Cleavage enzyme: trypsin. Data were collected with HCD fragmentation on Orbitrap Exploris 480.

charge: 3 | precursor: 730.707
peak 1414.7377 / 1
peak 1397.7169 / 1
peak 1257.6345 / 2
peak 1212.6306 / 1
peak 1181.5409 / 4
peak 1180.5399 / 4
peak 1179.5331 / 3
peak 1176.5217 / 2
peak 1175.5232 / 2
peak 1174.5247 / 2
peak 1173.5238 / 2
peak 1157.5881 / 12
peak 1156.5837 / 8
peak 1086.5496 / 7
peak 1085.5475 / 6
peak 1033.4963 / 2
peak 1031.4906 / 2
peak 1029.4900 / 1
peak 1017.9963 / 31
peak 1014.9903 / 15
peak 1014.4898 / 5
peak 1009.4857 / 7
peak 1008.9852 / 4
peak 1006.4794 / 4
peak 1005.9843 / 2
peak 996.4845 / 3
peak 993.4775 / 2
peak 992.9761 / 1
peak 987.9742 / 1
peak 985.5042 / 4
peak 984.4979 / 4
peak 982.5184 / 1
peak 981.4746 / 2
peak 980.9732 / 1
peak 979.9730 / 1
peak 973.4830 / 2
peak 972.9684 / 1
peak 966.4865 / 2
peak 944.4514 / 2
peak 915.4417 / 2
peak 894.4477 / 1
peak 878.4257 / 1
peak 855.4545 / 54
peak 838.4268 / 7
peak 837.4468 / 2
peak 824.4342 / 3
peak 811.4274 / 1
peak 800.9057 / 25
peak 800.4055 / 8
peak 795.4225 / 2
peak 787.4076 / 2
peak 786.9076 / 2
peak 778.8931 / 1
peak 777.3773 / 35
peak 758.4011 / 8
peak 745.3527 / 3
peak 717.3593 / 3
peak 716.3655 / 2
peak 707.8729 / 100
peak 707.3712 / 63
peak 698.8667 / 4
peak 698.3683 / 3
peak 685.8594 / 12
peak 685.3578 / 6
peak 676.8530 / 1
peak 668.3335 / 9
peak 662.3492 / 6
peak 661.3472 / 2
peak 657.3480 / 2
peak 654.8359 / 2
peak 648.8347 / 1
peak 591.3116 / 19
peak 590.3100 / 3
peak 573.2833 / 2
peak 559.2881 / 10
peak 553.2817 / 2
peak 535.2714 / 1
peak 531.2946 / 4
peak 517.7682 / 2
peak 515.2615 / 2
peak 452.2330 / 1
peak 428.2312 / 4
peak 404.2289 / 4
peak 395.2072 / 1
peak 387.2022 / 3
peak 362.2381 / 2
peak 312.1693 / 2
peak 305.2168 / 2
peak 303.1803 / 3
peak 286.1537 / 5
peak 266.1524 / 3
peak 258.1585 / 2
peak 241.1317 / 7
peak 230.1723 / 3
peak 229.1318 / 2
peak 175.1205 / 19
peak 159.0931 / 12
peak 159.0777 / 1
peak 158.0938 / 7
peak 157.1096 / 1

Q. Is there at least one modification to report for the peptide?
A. Yep: a TMTpro tag on the N-terminus.

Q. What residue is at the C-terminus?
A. R, arginine.

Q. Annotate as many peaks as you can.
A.
m/z 707.8729: y13^2+i
m/z 707.3712: y13^2
m/z 855.4545: y8
m/z 777.3773: b6
m/z 800.9057: b14^2
m/z 591.3116: b4
m/z 175.1205: y1
m/z 1157.5881: y11+i
m/z 159.0931: imm(W)
m/z 668.3335: b11^2
m/z 1156.5837: y11
m/z 758.4011: y7
m/z 800.4055: y15^2
m/z 1086.5496: y10+i
m/z 838.4268: y8-17
m/z 158.0938: y1-17
m/z 1085.5475: y10
m/z 662.3492: b5
m/z 286.1537: y3-17
m/z 428.2312: y8^2
m/z 404.2289: y4
m/z 698.8667: y13-18^2+i
m/z 985.5042: y9+i
m/z 984.4979: y9
m/z 590.3100: y5
m/z 387.2022: y4-17
m/z 698.3683: y13-18^2
m/z 266.1524: PPA internal
m/z 303.1803: y3
m/z 661.3472: y6
m/z 305.2168: whole tag
m/z 573.2833: y5-17
m/z 229.1318: y2-17
m/z 837.4468: y8-18
m/z 362.2381: b1
m/z 553.2817: b9^2
m/z 517.7682: b8^2
m/z 258.1585: TR internal
m/z 966.4865: y9-18
m/z 452.2330: PPAW internal
m/z 159.0777: TG internal
m/z 878.4257: b7
m/z 157.1096: y1-18

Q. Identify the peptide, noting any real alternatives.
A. [TMTpro]-GGGDADTRATEPPAWTGAR
Reliability: 0.99

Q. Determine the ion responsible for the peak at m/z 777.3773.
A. m/z: 777.3773 | Ion: b6 | Description: the first 6 residues (GGGDAD), charge 1+

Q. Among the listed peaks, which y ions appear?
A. y1, y3, y4, y5, y6, y7, y8, y9, y10, y11, y13 and y15.